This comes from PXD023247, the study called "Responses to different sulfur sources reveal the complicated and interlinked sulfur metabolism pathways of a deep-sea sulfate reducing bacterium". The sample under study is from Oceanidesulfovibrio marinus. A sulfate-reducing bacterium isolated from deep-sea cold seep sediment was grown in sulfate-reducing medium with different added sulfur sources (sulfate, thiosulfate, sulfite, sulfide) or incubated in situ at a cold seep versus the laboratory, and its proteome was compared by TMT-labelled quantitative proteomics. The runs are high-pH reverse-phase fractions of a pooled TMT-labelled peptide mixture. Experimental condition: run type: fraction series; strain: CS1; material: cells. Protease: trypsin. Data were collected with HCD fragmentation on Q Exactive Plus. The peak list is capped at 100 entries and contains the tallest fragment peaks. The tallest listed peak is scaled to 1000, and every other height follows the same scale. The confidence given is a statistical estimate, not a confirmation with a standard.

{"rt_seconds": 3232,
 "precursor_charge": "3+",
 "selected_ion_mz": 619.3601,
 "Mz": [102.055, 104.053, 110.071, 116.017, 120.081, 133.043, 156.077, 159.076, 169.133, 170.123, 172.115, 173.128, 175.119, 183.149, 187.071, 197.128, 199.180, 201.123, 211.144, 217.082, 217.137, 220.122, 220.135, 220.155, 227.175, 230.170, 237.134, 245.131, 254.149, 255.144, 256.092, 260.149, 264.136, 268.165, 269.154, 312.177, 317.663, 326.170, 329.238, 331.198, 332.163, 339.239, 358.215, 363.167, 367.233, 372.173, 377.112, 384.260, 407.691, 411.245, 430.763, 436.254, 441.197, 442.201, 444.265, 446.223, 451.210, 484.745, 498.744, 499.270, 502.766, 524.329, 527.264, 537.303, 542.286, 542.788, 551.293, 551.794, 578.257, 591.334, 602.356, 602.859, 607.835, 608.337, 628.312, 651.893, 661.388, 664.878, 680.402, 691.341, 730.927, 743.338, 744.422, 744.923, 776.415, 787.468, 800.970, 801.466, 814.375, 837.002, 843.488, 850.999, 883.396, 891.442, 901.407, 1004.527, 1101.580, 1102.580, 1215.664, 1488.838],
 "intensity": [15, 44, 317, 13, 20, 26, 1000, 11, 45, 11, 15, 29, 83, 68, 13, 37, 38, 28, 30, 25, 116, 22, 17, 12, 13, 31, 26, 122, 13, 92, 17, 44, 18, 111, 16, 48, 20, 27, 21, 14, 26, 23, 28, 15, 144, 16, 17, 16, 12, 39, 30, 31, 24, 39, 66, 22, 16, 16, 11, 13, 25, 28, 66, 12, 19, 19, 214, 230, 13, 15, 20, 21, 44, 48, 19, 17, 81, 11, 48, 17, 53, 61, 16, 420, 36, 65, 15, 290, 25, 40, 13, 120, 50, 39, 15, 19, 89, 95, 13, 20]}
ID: [TMT6plex]-VDFIRPVFVGELVH (high)
PTMs: a TMT 6/10/11-plex tag on the N-terminus
Elemental formula: C86[13C]4H139N20[15N]O21
Theoretical neutral mass: 1855.0559 Da
Precursor error: +1.4 ppm
Matched intensity: 47%
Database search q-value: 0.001
Protein's organism: Oceanidesulfovibrio marinus
Neutral mass: 1855.058 Da
Cleavage: one end was not made by the enzyme
Residues the ladder does not order: I4-R5, P6-F8
Ions assigned:
102.055 imm E
110.071 imm H
120.081 imm F
156.077 y1
159.076 int GE-CO
169.133 int PV-CO
187.071 int GE
197.128 int PV
230.170 cleaved tag
237.134 y2-H2O
255.144 y2
329.238 b1
430.763 b5++
444.265 b2
591.334 b3
602.356 b8++
602.859 b8++ isotope
651.893 b9++
680.402 b10++
744.923 b11++
801.466 b12++
843.488 b5-NH3
850.999 b13++
1488.838 b11